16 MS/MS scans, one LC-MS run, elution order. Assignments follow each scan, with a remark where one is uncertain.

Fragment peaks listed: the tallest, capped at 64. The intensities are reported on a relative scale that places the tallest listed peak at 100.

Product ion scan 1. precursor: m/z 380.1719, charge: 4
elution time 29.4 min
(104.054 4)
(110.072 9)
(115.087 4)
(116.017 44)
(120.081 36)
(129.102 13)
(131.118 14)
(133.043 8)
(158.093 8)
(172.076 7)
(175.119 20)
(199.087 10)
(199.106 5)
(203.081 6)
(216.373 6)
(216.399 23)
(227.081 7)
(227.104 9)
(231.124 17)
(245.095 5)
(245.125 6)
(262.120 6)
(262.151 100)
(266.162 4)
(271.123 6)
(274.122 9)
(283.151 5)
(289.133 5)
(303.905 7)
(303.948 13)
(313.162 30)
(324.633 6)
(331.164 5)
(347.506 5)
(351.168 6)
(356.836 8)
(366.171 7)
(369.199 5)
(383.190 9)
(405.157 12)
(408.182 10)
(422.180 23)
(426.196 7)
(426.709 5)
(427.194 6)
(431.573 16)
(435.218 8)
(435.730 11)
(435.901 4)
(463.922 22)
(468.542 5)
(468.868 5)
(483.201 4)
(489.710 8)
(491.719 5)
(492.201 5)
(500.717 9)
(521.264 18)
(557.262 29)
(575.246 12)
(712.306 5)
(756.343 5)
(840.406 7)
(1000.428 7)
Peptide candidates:
1. M(ox)WALFEDPYSSR (confidence 85%)
2. other (confidence 15%)
Mods: oxidation on M1
Bonds covered: 5 of 11
Order taken from the database: M1-A3, E6-S10
Labelled peaks: 262.151 (y2) | 120.081 (imm F) | 557.262 (y9++) | 175.119 (y1) | 405.157 (b3) | 500.717 (y8++) | 158.093 (y1-NH3) | 1000.428 (y8) | 427.194 (y7++) | 245.125 (y2-NH3) | 492.201 (y8-NH3++) | 491.719 (y8-H2O++) | 104.054 (imm M)

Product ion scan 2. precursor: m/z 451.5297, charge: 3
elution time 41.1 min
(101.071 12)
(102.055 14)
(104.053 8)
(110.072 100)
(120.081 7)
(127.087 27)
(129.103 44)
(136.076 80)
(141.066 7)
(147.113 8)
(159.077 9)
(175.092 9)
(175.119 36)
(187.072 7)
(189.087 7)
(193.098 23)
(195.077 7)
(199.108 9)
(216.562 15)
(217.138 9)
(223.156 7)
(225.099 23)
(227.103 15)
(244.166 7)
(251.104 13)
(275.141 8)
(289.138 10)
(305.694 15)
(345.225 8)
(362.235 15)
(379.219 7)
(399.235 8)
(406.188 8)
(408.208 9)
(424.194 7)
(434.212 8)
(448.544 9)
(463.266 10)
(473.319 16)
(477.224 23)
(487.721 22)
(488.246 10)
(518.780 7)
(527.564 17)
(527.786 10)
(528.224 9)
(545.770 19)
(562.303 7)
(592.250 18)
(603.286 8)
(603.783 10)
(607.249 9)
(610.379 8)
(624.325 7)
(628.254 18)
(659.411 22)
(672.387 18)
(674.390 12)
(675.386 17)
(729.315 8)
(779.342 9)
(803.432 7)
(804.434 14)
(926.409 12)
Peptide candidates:
1. AMSHFSEEC(cam)VR (confidence 90%)
Mods: carbamidomethylation on C9
Bonds covered: 4 of 10
Order taken from the database: A1-H4, S6-E8, C9-V10
Labelled peaks: 110.072 (imm H) | 175.119 (y1) | 102.055 (imm E) | 926.409 (y7) | 175.092 (a2) | 779.342 (y6) | 104.053 (imm M) | 434.212 (y3) | 120.081 (imm F)

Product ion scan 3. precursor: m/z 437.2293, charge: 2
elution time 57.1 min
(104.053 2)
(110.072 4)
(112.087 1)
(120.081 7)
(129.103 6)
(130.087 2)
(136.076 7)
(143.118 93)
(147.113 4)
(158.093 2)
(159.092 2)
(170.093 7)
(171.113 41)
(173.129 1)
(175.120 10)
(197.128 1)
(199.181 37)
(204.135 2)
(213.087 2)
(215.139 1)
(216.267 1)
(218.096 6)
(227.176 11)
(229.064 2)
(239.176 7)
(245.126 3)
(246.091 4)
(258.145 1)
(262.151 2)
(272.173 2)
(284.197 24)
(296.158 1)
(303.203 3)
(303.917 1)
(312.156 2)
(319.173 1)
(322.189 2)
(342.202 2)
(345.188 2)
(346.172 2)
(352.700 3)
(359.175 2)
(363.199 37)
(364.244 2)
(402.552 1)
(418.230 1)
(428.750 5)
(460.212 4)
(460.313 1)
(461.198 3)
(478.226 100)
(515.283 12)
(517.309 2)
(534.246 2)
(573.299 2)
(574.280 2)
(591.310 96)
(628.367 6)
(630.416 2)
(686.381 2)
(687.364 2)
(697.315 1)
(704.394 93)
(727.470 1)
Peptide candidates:
1. NMLPDVGK (confidence 90%)
Mods: none
Bonds covered: 6 of 7
Order taken from the database: N1-M2
Labelled peaks: 515.283 (y5) | 129.103 (y1-H2O) | 218.096 (a2) | 628.367 (y6) | 147.113 (y1) | 246.091 (b2) | 303.203 (y3) | 130.087 (y1-NH3) | 359.175 (b3) | 204.135 (y2) | 229.064 (b2-NH3) | 104.053 (imm M) | 258.145 (y5++) | 418.230 (y4)
Apparently also in the isolation window: GILIDTSR, 2+, precursor 437.75. Ions: 171.113 (b2) | 175.120 (y1) | 262.151 (y2) | 284.197 (b3) | 363.199 (y3) | 478.226 (y4) | 591.310 (y5) | 704.394 (y6)

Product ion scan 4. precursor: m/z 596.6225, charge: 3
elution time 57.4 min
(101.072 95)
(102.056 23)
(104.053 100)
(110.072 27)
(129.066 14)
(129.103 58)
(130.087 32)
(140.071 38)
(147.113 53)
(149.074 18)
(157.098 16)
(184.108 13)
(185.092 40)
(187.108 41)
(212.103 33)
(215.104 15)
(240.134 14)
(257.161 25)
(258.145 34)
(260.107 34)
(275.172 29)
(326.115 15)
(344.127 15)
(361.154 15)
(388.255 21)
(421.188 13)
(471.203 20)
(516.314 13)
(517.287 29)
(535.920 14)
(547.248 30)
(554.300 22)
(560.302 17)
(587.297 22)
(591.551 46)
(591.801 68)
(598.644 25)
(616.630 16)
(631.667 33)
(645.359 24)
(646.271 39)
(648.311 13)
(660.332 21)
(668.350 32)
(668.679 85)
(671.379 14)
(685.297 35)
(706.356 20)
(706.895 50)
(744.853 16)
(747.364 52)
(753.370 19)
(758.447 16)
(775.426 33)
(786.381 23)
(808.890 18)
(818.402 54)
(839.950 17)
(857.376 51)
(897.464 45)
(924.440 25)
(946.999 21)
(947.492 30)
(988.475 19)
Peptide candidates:
1. RESDGTPGGLASLENER (confidence 90%)
Mods: none
Bonds covered: 5 of 16
Order taken from the database: R1-G9, E14-R17
Labelled peaks: 818.402 (y7) | 747.364 (y6) | 857.376 (b9) | 547.248 (y4) | 102.056 (imm E) | 660.332 (y5)
Apparently also in the isolation window: QTMQVDEHARPQTTLEQLQK, 4+, precursor 596.05. Ions: 147.113 (y1) | 275.172 (y2) | 361.154 (b3) | 388.255 (y3) | 516.314 (y4) | 645.359 (y5) | 758.447 (y6)

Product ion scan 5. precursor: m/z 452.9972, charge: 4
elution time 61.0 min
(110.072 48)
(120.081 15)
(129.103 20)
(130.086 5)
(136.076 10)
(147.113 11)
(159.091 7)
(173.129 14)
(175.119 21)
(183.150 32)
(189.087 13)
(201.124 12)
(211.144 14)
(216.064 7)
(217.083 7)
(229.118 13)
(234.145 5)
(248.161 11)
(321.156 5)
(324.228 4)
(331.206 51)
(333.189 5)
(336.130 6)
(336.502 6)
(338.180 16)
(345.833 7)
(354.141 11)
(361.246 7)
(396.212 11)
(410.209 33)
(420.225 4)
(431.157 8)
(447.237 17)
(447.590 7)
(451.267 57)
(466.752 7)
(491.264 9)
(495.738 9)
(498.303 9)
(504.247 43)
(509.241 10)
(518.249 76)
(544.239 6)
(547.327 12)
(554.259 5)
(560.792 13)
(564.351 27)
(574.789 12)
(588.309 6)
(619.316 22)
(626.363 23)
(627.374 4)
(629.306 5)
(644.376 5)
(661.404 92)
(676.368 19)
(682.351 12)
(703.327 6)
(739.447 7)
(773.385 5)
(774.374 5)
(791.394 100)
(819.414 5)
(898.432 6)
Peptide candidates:
1. SEHKLSTDHIPILYR (confidence 99%)
Mods: none
Bonds covered: 10 of 14
Order taken from the database: S1-E2, K4-S6, T7-D8
Labelled peaks: 661.404 (y5) | 518.249 (b9++) | 451.267 (y3) | 331.206 (y5++) | 110.072 (imm H) | 183.150 (internal-IP-CO) | 564.351 (y4) | 175.119 (y1) | 338.180 (y2) | 173.129 (internal-LS-CO) | 211.144 (internal-IP) | 189.087 (a2) | 574.789 (b10++) | 201.124 (internal-LS) | 682.351 (b6) | 547.327 (y4-NH3) | 354.141 (b3) | 136.076 (imm Y) | 509.241 (b9-H2O++) | 491.264 (b13+++) | 217.083 (b2) | 345.833 (b9+++) | 898.432 (b8) | 336.130 (b3-H2O) | 321.156 (y2-NH3) | 644.376 (y5-NH3) | 324.228 (internal-IPI)

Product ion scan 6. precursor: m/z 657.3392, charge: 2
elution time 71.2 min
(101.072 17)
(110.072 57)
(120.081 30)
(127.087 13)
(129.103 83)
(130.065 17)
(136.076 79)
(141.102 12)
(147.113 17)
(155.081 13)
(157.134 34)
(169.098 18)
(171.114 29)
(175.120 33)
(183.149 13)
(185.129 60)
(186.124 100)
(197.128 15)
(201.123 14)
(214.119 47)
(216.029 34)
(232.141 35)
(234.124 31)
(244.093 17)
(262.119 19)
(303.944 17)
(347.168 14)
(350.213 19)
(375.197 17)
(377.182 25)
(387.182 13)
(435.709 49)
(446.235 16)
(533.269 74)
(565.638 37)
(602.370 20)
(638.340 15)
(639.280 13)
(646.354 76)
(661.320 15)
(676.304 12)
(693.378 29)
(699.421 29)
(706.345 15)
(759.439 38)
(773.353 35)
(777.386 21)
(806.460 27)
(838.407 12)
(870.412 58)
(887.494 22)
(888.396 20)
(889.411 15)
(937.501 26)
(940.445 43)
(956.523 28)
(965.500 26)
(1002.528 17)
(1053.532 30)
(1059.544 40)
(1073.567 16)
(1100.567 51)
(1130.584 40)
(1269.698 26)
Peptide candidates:
1. NVYMLATTVSSK (confidence 90%)
Mods: none
Bonds covered: 5 of 11
Order taken from the database: N1-V2, A6-S11
Labelled peaks: 186.124 (a2) | 129.103 (y1-H2O) | 136.076 (imm Y) | 1100.567 (y10) | 214.119 (b2) | 693.378 (y7) | 806.460 (y8) | 937.501 (y9) | 377.182 (b3) | 147.113 (y1)

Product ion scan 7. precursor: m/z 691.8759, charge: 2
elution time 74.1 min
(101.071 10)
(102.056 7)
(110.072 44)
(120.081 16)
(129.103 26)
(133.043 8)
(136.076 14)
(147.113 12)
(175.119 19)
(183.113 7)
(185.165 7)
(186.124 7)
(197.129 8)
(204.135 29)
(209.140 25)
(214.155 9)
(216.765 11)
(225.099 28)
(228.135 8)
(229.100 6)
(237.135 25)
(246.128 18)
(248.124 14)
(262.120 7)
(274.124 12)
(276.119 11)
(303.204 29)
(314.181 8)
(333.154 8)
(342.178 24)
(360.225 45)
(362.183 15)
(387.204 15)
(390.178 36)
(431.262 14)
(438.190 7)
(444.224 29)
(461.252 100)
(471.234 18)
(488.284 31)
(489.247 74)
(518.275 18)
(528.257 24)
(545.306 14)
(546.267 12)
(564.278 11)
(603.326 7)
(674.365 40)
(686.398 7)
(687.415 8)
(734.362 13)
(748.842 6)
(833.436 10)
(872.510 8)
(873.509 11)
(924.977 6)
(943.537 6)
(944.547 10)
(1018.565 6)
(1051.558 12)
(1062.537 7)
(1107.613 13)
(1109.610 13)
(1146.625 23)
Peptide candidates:
1. HVQDIVFQLQR (confidence 90%)
Mods: none
Bonds covered: 3 of 10
Order taken from the database: H1-V2, D4-Q10
Labelled peaks: 110.072 (imm H) | 674.365 (b6-H2O) | 209.140 (a2) | 237.135 (b2) | 1146.625 (y9) | 175.119 (y1) | 120.081 (imm F) | 101.071 (imm Q) | 1018.565 (y8)

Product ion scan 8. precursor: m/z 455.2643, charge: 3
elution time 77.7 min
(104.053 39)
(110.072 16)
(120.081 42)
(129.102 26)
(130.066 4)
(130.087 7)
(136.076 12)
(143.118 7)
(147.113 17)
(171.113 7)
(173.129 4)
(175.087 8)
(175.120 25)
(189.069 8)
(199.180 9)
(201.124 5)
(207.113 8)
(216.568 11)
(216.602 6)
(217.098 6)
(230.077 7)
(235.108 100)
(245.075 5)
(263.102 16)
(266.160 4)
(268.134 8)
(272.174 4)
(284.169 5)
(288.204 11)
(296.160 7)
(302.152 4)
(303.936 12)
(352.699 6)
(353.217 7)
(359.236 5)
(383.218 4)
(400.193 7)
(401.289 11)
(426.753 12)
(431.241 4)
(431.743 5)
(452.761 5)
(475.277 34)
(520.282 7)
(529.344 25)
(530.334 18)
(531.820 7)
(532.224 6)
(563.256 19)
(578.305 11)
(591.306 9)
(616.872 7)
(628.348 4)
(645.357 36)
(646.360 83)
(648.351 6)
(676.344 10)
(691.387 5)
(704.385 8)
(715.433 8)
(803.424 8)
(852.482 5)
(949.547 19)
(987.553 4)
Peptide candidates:
1. MGLLPHQVELVK (confidence 50%)
2. MGILPHQVELVK (confidence 50%)
Labelled peaks, assuming the first: 104.053 (imm M) | 475.277 (y8++) | 129.102 (y1-H2O) | 949.547 (y8) | 147.113 (y1) | 110.072 (imm H) | 426.753 (y7++) | 189.069 (b2) | 715.433 (y6) | 531.820 (y9++) | 616.872 (y11++) | 130.087 (y1-NH3) | 852.482 (y7) | 302.152 (b3)
Apparently also in the isolation window: DRQYLLFFHK, 3+, precursor 456.25. Ions: 400.193 (b3) | 431.241 (y3) | 563.256 (b4) | 578.305 (y4) | 676.344 (b5)

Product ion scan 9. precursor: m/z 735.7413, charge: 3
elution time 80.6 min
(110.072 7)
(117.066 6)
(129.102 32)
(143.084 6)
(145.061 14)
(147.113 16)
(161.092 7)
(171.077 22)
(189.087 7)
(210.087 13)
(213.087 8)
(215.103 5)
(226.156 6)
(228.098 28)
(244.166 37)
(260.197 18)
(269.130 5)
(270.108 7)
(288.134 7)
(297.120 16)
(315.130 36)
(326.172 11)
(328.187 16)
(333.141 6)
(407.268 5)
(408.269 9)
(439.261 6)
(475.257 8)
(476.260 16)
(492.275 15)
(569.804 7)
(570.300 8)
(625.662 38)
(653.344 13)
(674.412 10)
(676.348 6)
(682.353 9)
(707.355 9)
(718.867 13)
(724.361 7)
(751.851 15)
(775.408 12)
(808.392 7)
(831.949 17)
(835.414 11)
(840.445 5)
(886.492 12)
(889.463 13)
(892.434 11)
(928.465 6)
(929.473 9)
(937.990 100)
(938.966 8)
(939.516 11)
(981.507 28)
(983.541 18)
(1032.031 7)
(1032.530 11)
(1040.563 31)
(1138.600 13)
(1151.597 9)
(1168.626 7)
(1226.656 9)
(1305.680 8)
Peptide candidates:
1. KPADITDVVKPIDLPTEEPK (confidence 90%)
Mods: none
Bonds covered: 7 of 19
Order taken from the database: K1-P2, A3-V8, P11-I12, D13-E18
Labelled peaks: 244.166 (y2) | 129.102 (y1-H2O) | 831.949 (y15-H2O++) | 147.113 (y1) | 1138.600 (y10) | 939.516 (b9) | 569.804 (y10++) | 226.156 (b2) | 928.465 (y8) | 840.445 (b8)
Apparently also in the isolation window: GSTSPDLLMHQGPPDTAEIIK, 3+, precursor 736.37. Ions: 145.061 (b2) | 260.197 (y2) | 333.141 (b4) | 674.412 (y6) | 886.492 (y8) | 983.541 (y9) | 1040.563 (y10) | 1168.626 (y11) | 1305.680 (y12)

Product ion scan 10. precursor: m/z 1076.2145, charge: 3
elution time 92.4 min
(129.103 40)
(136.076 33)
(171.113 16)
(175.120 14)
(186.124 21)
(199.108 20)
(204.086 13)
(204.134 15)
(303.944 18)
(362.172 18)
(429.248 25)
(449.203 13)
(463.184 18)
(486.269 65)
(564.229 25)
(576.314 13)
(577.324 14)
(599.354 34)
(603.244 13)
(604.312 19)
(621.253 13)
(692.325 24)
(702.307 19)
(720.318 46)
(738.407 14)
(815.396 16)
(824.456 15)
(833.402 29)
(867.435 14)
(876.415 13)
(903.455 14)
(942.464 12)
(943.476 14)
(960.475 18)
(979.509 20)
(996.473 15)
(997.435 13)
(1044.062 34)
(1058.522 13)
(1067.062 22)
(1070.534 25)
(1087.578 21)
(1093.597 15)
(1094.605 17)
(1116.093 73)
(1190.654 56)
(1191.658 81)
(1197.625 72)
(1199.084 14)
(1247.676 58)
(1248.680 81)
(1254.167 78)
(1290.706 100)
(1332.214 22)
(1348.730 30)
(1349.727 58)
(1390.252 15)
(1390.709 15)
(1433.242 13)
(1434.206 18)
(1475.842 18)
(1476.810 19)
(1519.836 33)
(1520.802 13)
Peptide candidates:
1. TPYSDGVLYGSPTAENVGKPTIIEITAYNR (confidence 90%)
Mods: none
Bonds covered: 14 of 29
Order taken from the database: T1-P2, P12-V17, G18-K19, P20-I22, I23-N29
Labelled peaks: 1290.706 (y11) | 1254.167 (y23++) | 1116.093 (y21++) | 1197.625 (y22++) | 720.318 (b7) | 1044.062 (y19++) | 136.076 (imm Y) | 833.402 (b8) | 564.229 (b5) | 1070.534 (prec-NH3+++) | 692.325 (a7) | 1332.214 (y25++) | 1087.578 (y20++) | 186.124 (internal-GK) | 199.108 (b2) | 979.509 (y8) | 702.307 (b7-H2O) | 362.172 (b3) | 1475.842 (y13) | 463.184 (internal-PYSD) | 815.396 (b8-H2O) | 171.113 (a2) | 996.473 (b9) | 175.120 (y1) | 738.407 (y13++) | 449.203 (b4) | 621.253 (b6) | 1433.242 (y27++) | 603.244 (b6-H2O)

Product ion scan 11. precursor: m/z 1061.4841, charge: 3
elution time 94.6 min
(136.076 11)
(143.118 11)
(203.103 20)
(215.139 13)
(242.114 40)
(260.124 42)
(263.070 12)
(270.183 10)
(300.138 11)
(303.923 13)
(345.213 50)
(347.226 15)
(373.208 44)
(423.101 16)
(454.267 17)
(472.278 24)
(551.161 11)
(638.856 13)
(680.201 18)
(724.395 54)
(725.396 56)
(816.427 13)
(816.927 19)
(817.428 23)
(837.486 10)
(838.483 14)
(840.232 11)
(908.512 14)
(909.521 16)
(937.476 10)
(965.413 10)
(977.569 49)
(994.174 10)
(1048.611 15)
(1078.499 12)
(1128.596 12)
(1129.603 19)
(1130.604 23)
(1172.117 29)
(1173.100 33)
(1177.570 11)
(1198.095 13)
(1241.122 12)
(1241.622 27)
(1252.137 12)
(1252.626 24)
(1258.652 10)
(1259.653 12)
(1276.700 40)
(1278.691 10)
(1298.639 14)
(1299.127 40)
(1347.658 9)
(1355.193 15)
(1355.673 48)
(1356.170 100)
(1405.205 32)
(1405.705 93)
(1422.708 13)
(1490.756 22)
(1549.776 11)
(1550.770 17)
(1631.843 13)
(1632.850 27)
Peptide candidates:
1. M(ox)DC(cam)QEC(cam)PEGYRVTYTPMAPGSYLISIK (confidence 90%)
Mods: oxidation on M1, carbamidomethylation on C3 and carbamidomethylation on C6
Bonds covered: 9 of 26
Order taken from the database: M1-D2, P7-T15, P16-M17, P19-I24, S25-K27
Labelled peaks: 977.569 (y9) | 1276.700 (y12) | 1172.117 (y21++) | 680.201 (b5) | 423.101 (b3) | 347.226 (y3) | 1048.611 (y10) | 638.856 (y12++) | 263.070 (b2) | 1252.137 (y22++) | 551.161 (b4) | 840.232 (b6) | 136.076 (imm Y)

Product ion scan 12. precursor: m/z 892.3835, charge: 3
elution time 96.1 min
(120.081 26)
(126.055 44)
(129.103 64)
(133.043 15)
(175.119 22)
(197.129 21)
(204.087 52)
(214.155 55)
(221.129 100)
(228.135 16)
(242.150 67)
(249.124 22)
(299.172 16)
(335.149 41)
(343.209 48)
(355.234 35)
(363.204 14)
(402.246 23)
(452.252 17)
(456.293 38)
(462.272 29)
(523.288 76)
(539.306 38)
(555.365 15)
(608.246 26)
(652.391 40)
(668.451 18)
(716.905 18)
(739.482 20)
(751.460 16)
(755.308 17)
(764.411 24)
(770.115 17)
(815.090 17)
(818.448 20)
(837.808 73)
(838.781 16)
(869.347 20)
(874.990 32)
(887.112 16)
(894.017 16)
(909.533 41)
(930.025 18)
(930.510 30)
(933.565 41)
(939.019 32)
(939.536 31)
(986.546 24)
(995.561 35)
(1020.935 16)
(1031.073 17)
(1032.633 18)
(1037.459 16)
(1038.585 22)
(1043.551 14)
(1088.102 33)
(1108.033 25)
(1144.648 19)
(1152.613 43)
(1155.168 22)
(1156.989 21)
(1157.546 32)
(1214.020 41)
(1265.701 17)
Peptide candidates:
1. TFDGDVYRFPGLC(cam)DYNFASDC(cam)R (confidence 90%)
Mods: carbamidomethylation on C13 and carbamidomethylation on C21
Bonds covered: 7 of 21
Order taken from the database: T1-F2, D3-V6, Y7-Y15, A18-D20
Labelled peaks: 221.129 (a2) | 1214.020 (y20++) | 335.149 (y2) | 608.246 (y5) | 120.081 (imm F) | 249.124 (b2) | 175.119 (y1) | 869.347 (y7) | 755.308 (y6) | 1020.935 (y16++) | 133.043 (imm C(cam))
Apparently also in the isolation window: FSKVEDMAELTC(cam)LNEASVLHNLR, 3+, precursor 892.78. Ions: 363.204 (b3) | 402.246 (y3) | 462.272 (b4) | 539.306 (y4) | 652.391 (y5) | 751.460 (y6) | 1037.459 (b9) | 1152.613 (y10) | 1265.701 (y11)

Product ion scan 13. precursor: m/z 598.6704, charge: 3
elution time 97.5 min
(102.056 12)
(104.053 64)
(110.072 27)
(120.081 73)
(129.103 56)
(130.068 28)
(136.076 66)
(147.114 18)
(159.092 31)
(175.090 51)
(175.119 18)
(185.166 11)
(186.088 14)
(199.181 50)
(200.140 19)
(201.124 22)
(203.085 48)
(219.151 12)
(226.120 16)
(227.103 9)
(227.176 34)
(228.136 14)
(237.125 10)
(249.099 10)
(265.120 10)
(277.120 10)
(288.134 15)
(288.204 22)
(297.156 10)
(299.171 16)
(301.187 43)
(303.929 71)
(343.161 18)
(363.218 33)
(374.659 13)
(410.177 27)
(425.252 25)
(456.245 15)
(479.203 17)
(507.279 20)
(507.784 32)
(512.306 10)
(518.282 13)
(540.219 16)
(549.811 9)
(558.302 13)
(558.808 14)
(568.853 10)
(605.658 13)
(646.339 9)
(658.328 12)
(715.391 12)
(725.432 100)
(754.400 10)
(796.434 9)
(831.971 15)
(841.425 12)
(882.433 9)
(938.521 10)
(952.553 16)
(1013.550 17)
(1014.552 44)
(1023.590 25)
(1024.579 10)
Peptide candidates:
1. MALDNLLANLPQAKPGK (confidence 99%)
Mods: none
Bonds covered: 8 of 16
Order taken from the database: L3-L6, N9-L10, P11-K14, P15-G16
Labelled peaks: 725.432 (y7) | 104.053 (imm M) | 129.103 (y1-H2O) | 175.090 (a2) | 203.085 (b2) | 301.187 (y3) | 363.218 (y7++) | 425.252 (internal-PQAK) | 1023.590 (y10) | 147.114 (y1) | 343.161 (internal-LDN) | 299.171 (internal-LAN) | 952.553 (y9) | 831.971 (y16++) | 456.245 (internal-LDNL) | 658.328 (b6) | 568.853 (y11++) | 297.156 (internal-PQA) | 512.306 (y10++)

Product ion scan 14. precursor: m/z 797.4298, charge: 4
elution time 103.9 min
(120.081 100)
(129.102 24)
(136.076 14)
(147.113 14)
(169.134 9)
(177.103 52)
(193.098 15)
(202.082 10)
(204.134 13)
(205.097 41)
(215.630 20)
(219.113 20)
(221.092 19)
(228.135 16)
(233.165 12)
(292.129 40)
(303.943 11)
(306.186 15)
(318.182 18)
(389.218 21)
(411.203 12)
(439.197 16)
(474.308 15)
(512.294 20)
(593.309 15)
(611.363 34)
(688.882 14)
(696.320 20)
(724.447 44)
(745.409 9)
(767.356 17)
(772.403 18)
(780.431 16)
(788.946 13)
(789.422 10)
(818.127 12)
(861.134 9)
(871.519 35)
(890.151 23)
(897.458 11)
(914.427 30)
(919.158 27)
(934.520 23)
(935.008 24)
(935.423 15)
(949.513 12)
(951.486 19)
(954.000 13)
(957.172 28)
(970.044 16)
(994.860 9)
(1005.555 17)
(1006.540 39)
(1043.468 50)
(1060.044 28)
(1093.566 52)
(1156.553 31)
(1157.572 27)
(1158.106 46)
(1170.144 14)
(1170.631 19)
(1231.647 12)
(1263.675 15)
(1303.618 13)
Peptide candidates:
1. GFLNSSELSELAAGPDREGSLKDQLALAIGK (confidence 90%)
Mods: none
Bonds covered: 12 of 30
Order taken from the database: G1-F2, S9-L11, G14-I29
Labelled peaks: 120.081 (imm F) | 177.103 (a2) | 205.097 (b2) | 957.172 (y28+++) | 919.158 (y27+++) | 129.102 (y1-H2O) | 890.151 (y26+++) | 934.520 (y18++) | 318.182 (b3) | 1005.555 (y20++) | 780.431 (y23+++) | 970.044 (y19++) | 147.113 (y1) | 1170.144 (y23++) | 204.134 (y2) | 818.127 (y24+++) | 861.134 (y25+++) | 994.860 (y29+++)

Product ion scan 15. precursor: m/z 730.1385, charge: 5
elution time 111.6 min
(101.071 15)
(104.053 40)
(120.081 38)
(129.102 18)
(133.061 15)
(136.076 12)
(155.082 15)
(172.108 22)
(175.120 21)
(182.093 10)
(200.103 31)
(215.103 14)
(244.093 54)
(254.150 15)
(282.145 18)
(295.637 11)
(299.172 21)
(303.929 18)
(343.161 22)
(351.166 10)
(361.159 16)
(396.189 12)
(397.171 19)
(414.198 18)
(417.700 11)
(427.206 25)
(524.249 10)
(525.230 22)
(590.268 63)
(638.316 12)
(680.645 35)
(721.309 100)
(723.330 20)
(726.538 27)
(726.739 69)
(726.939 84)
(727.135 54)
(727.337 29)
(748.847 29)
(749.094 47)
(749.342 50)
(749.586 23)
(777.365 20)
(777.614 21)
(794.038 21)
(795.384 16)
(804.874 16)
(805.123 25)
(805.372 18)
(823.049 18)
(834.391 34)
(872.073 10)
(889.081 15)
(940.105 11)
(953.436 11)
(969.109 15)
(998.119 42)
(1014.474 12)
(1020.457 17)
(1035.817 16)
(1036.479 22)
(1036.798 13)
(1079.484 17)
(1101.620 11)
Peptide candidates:
1. QAVDQISSGFFSPKDPDC(cam)FKDVVNMLMYHDR (confidence 90%)
Mods: carbamidomethylation on C18
Bonds covered: 17 of 30
Order taken from the database: Q1-A2, G9-F10, P13-D15, P16-V23, N24-M25, H29-D30
Labelled peaks: 721.309 (y5) | 726.939 (prec-NH3^5 13C) | 726.739 (prec-NH3^5) | 590.268 (y4) | 244.093 (internal-DQ) | 727.135 (prec-NH3^5 13C2) | 998.119 (y25+++) | 104.053 (imm M) | 120.081 (imm F) | 680.645 (y16+++) | 834.391 (y6) | 200.103 (b2) | 727.337 (prec-NH3^5 13C3) | 726.538 (prec-H2O^5) | 427.206 (y3) | 172.108 (a2) | 343.161 (internal-VDQ) | 525.230 (b5-NH3) | 299.172 (b3) | 175.120 (y1) | 794.038 (y19+++) | 397.171 (b4-NH3) | 282.145 (b3-NH3) | 414.198 (b4) | 823.049 (y20+++) | 1020.457 (y16++) | 1079.484 (y8) | 361.159 (y5++) | 795.384 (b15-H2O++) | 1035.817 (y26+++) | 969.109 (y24+++) | 101.071 (a1) | 215.103 (internal-VD) | 638.316 (b6-NH3) | 136.076 (imm Y) | 396.189 (b4-H2O) | 295.637 (y4++) | 417.700 (y6++) | 940.105 (y23+++) | 182.093 (b2-H2O) | 872.073 (y21+++) | 524.249 (b5-H2O)

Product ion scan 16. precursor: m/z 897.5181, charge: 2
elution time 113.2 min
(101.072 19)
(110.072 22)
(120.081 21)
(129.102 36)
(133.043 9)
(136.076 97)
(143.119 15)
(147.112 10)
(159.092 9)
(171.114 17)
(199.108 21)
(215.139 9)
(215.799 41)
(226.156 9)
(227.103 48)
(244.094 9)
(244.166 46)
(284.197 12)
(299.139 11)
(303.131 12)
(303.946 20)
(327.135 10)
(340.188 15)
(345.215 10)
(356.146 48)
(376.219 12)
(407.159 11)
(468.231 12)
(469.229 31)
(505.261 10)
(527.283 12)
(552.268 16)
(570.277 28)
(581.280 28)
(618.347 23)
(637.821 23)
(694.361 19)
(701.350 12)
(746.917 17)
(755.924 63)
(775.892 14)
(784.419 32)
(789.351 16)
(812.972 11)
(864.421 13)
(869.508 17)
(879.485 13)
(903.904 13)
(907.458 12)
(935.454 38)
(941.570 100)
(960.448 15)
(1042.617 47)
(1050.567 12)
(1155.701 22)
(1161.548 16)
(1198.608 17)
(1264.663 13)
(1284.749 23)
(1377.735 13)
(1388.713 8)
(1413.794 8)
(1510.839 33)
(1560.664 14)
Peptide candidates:
1. GLLPEELTPLILETQK (confidence 99%)
Mods: none
Bonds covered: 11 of 15
Order taken from the database: G1-L2, P9-I11, T14-Q15
Labelled peaks: 941.570 (y8) | 755.924 (y13++) | 356.146 (internal-PEE) | 1042.617 (y9) | 129.102 (y1-H2O) | 1510.839 (y13) | 469.229 (internal-LPEE) | 570.277 (internal-PEELT) | 1284.749 (y11) | 618.347 (y5) | 1155.701 (y10) | 101.072 (imm Q) | 746.917 (y13-H2O++) | 171.114 (b2) | 340.188 (internal-LPE) | 143.119 (a2) | 376.219 (y3) | 284.197 (b3) | 147.112 (y1) | 505.261 (y4) | 1413.794 (y12)

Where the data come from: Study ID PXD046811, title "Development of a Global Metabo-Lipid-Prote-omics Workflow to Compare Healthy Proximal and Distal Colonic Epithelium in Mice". Organism of origin: Mus musculus. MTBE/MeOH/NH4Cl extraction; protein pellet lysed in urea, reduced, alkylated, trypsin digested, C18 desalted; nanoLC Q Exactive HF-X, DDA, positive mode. For digestion, trypsin was used. The spectra come from Q Exactive HF-X, and fragmentation was by HCD.